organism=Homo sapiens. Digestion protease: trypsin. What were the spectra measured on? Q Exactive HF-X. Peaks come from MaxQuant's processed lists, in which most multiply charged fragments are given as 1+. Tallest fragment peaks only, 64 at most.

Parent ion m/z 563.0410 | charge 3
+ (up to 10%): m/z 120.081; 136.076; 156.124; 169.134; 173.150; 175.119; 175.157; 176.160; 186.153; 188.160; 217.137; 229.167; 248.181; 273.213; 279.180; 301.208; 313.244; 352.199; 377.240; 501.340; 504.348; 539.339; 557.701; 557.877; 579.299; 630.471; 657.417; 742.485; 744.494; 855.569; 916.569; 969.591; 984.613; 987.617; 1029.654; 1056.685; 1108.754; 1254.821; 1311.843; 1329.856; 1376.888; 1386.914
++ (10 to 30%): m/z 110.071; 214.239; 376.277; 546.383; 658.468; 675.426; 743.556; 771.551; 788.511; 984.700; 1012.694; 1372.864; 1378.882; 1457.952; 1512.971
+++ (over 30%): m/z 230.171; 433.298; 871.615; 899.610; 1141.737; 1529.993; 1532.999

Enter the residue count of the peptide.
A total of 9 residues.

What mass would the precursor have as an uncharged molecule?
In daltons, 1686.101, from (m/z − 1.00728) × 3.

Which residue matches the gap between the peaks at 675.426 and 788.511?
It works out to 113.085, which fits leucine or isoleucine (L/I) (residue mass 113.084).

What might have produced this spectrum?
[TMT6plex]-AK[TMT6plex]LQIELGK[TMT6plex] (99%)

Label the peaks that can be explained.
230.17 is intact tag, 273.21 is a1, 301.21 is b1, 376.28 is y1, 433.30 is y2, 546.38 is y3, 630.47 is a2, 657.42 is y4-H2O, 658.47 is b2, 675.43 is y4, 743.56 is a3, 771.55 is b3, 788.51 is y5, 871.62 is a4, 899.61 is b4, 916.57 is y6, 984.70 is a5, 1012.69 is b5, 1029.65 is y7, 1141.74 is b6, 1254.82 is b7, 1311.84 is b8, 1386.91 is y8